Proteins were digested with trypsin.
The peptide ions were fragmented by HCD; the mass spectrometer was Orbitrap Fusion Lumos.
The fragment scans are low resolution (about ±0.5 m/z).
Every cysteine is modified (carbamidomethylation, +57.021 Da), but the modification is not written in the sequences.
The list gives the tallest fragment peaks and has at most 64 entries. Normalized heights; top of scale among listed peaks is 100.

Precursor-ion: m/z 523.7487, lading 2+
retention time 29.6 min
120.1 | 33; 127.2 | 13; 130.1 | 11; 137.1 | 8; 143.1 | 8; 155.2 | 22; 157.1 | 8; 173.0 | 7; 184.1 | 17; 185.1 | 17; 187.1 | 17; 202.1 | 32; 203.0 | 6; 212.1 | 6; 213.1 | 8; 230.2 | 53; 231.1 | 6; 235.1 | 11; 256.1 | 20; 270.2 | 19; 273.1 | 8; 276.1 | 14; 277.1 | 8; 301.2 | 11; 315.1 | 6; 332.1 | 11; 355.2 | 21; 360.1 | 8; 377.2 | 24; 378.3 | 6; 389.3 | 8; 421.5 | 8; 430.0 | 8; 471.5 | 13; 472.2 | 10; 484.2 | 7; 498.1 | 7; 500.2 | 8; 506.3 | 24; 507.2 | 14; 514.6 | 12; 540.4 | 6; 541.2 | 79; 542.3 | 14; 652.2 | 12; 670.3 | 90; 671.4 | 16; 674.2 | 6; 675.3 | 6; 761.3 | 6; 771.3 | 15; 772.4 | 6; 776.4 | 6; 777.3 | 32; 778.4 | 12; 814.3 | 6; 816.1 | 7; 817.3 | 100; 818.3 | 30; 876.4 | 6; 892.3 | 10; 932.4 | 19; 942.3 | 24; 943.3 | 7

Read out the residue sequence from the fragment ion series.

Taking the precursor at m/z 523.7487 with its charge of 2+, we get a neutral mass of 1045.483 Da.

y ladder, read from the C-terminal end, beginning with water plus a proton (19.018):
y 155.2: +136.2 = a stretch that the mass alone does not identify
y 256.1: +100.9 = T
y 355.2: +99.1 = V
y 484.2: +129.0 = E
y 541.2: +57.0 = G
y 670.3: +129.1 = E
y 817.3: +147.0 = F
y 932.4: +115.1 = D
Delta mass, final y ion to intact peptide (MH+): 114.1 = N

b series (read from the N-terminus; start 1.007, a proton):
b2 230.2: +229.2 = possibly D + N, or K/Q + T
b3 377.2: +147.0 = F
b 892.3: +515.1 = a stretch that the mass alone does not identify
MH+ minus water minus the last b ion: 136.2 = a stretch that the mass alone does not identify

The steps fix NDFEGEVT{136.2}, where a mass stands for residues that they leave open.

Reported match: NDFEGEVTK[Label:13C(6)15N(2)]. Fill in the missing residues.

136.2 = K[Label:13C(6)15N(2)] (calculated 136.109)
Total: 1045.481 Da calculated, 1045.483 Da from the precursor.

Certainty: 99%
Peak annotations:
- 155.2: y1
- 256.1: y2
- 355.2: y3
- 484.2: y4
- 541.2: y5
- 670.3: y6
- 817.3: y7
- 932.4: y8
- 230.2: b2
- 377.2: b3
- 892.3: b8
- 137.1: y1-H2O
- 212.1: b2-H2O
- 213.1: b2-NH3
- 360.1: b3-NH3
- 674.2: b6-H2O
- 202.1: a2
- 514.6: precursor-H2O²⁺
- 120.1: Imm-F
- 378.3: b3 13C
- 542.3: y5 13C
- 671.4: y6 13C
- 818.3: y7 13C